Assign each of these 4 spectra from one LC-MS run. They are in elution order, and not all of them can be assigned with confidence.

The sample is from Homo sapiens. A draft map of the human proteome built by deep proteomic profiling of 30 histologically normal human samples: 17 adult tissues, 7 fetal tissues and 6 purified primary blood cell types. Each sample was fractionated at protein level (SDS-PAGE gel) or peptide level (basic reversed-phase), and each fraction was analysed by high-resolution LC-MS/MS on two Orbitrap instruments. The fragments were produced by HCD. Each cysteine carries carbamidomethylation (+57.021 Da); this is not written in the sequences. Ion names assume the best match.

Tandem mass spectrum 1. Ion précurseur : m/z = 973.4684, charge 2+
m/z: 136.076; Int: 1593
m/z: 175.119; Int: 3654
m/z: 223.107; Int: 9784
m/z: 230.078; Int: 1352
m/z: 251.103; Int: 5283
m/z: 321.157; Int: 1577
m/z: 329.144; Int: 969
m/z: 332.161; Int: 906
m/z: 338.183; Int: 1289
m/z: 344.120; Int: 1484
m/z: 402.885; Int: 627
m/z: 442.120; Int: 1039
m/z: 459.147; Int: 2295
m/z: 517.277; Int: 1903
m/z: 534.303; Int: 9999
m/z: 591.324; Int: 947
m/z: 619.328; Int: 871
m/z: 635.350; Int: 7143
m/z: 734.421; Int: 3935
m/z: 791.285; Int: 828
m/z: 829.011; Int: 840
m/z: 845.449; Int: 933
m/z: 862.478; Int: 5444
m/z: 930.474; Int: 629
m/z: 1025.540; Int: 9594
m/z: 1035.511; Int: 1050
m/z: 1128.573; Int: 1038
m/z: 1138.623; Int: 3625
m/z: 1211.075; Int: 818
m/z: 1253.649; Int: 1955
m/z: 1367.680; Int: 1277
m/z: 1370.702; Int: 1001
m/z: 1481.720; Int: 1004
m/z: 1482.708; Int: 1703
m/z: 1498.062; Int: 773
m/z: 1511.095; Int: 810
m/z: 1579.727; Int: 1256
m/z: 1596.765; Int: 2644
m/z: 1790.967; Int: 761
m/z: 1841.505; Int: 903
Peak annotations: 136.076 [Y immonium] | 175.119 [y_1] | 223.107 [a_2] | 230.078 [int(NN(+0.98))] | 251.103 [b_2] | 321.157 [y_2-NH3] | 329.144 [int(VNN(+0.98))] | 332.161 [b_3-H2O] | 338.183 [y_2] | 344.120 [int(NN(+0.98)N)] | 459.147 [int(NN(+0.98)ND)] | 517.277 [y_4-NH3] | 534.303 [y_4] | 635.350 [y_5] | 734.421 [y_6] | 791.285 [b_7-NH3] | 845.449 [y_7-NH3] | 862.478 [y_7] | 1025.540 [y_8] | 1138.623 [y_9] | 1253.649 [y_10] | 1482.708 [y_12] | 1579.727 [y_13-NH3] | 1596.765 [y_13]
Putative IDs:
1. SYVNN(+0.98)NDIYQVTPVYR	favoured
2. SYVN(+0.98)NNDIYQVTPVYR	outside chance
Positional isomers that this scan does not fully resolve.

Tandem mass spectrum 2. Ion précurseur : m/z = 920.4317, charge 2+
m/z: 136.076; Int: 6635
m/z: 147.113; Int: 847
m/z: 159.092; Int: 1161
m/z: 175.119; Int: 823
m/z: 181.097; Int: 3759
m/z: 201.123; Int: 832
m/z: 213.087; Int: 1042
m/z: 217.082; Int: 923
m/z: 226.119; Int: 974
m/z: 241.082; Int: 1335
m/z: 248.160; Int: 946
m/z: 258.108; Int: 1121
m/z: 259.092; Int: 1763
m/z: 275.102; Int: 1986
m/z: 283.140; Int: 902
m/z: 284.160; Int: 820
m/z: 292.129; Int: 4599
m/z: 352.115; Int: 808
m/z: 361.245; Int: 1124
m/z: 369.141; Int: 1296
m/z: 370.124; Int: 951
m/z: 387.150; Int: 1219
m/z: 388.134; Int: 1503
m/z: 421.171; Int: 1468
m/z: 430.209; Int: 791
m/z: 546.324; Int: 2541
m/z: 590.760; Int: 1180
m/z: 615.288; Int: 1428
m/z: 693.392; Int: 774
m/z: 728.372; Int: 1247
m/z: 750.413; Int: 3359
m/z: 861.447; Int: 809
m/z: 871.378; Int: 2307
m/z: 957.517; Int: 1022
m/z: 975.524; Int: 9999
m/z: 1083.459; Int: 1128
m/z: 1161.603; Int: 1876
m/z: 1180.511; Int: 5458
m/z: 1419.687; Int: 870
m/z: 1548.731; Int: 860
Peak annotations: 136.076 [Y immonium] | 147.113 [y_1] | 159.092 [W immonium] | 226.119 [int(PQ)] | 241.082 [int(EE-H2O)] | 248.160 [y_2] | 258.108 [int(QE)] | 259.092 [int(EE)] | 275.102 [b_2-NH3] | 283.140 [int(PQG)] | 292.129 [b_2] | 361.245 [y_3] | 369.141 [int(QEE-H2O)] | 370.124 [int(EEE-H2O)] | 387.150 [int(QEE)] | 388.134 [int(EEE)] | 421.171 [b_3] | 430.209 [int(PQGF)] | 546.324 [y_5] | 615.288 [int(PQGFGQ)] | 693.392 [y_6] | 750.413 [y_7] | 861.447 [y_8-NH3] | 957.517 [y_9-H2O] | 975.524 [y_9] | 1161.603 [y_10] | 1419.687 [y_12] | 1548.731 [y_13]
Putative IDs:
1. YQEEEWPQGFGQLTK	secure

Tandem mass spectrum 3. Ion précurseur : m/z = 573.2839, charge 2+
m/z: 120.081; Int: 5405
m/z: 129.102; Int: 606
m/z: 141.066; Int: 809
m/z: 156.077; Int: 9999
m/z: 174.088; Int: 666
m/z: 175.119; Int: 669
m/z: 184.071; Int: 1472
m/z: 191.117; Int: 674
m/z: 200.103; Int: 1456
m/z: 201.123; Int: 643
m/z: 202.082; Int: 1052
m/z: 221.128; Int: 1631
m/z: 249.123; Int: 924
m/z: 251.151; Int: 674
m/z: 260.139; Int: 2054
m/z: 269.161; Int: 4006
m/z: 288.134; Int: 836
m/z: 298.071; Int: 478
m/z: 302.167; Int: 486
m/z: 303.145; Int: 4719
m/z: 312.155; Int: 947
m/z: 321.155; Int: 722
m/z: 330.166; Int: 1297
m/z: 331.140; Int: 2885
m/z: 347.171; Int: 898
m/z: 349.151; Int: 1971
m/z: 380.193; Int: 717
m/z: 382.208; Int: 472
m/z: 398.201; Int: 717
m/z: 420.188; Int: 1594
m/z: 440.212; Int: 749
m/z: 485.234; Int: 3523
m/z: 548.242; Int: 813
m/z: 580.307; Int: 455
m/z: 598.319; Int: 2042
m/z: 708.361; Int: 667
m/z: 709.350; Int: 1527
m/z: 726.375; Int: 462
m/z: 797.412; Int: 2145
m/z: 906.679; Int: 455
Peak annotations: 120.081 [F immonium] | 156.077 [y_1] | 174.088 [a_2] | 184.071 [b_2-H2O] | 200.103 [int(AQ)] | 201.123 [int(LS)] | 202.082 [b_2] | 221.128 [int(TF-CO)] | 249.123 [int(TF)] | 251.151 [y_2-H2O] | 269.161 [y_2] | 312.155 [int(LSE-H2O)] | 321.155 [a_3] | 330.166 [int(LSE)] | 331.140 [b_3-H2O] | 347.171 [int(FAQ)] | 349.151 [b_3] | 380.193 [y_3-H2O] | 398.201 [y_3] | 420.188 [b_4] | 485.234 [y_4] | 548.242 [b_5] | 580.307 [y_5-H2O] | 598.319 [y_5] | 708.361 [y_6-H2O] | 709.350 [y_6-NH3] | 726.375 [y_6] | 797.412 [y_7]
Putative IDs:
1. (+43.01)-GTFAQLSELH	secure

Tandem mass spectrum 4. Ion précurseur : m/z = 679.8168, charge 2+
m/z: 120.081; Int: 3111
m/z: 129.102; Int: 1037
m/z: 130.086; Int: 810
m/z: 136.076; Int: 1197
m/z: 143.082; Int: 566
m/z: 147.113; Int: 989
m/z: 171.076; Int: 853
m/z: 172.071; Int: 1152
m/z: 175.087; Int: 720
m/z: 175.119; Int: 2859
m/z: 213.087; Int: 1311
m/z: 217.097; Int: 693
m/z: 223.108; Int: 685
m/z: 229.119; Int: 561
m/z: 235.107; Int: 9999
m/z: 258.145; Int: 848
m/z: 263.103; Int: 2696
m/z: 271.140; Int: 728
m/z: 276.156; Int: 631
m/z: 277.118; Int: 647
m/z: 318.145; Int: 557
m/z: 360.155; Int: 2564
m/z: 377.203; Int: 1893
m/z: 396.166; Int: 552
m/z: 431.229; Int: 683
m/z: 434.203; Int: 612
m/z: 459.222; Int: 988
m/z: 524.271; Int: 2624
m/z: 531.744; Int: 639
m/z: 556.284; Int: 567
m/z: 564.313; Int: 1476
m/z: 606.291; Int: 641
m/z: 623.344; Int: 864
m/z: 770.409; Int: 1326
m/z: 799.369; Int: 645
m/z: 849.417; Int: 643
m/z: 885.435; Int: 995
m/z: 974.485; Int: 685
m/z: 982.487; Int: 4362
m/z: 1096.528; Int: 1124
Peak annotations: 120.081 [F immonium] | 129.102 [y_1-H2O] | 130.086 [y_1-NH3] | 147.113 [y_1] | 213.087 [int(PD)] | 235.107 [a_2] | 258.145 [y_2-H2O] | 263.103 [b_2] | 276.156 [y_2] | 360.155 [int(PDF)] | 377.203 [y_3] | 459.222 [int(PDFV)] | 524.271 [y_4] | 606.291 [int(PDFVF)] | 623.344 [y_5] | 770.409 [y_6] | 885.435 [y_7] | 982.487 [y_8] | 1096.528 [y_9]
Putative IDs:
1. DFNPDFVFTEK	secure